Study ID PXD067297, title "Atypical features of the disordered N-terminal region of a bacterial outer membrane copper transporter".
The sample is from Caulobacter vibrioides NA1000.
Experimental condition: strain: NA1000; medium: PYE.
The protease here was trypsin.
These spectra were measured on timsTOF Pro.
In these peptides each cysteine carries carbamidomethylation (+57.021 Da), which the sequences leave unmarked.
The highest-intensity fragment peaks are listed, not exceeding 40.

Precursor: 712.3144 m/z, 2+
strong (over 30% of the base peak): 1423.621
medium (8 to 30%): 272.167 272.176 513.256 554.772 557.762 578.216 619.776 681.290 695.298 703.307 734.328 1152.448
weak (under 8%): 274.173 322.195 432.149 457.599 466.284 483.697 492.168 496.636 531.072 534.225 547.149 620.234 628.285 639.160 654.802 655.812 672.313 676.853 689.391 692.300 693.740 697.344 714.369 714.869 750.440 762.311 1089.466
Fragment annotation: 1423.621 -> p | 272.176 -> y(2) | 557.762 -> y(10) 2+ | 578.216 -> b(5) | 1152.448 -> b(11) | 703.307 -> p-H2O 2+ | 654.802 -> y(12) 2+ | 534.225 -> y(4)
Peptide call: DHGHMLAAGM[+15.9949]DPR (very likely, 85%); else other (long shot, 15%)
Elemental formula: C57H90N20O19S2
Calculated mass: 1422.6133 Da
Mass error: +0.7 ppm
Matched intensity: 47%
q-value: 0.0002
Protein: Pyruvate dehydrogenase E1 component subunit alpha (pdhA, A0A0H3C8U6)
Location: 87-99
Taxon: Caulobacter vibrioides
Neutral mass: 1422.614 Da
Order not fixed by the main ion series: H2-G3, H4-M5, L6-G9, M10-D11, P12-R13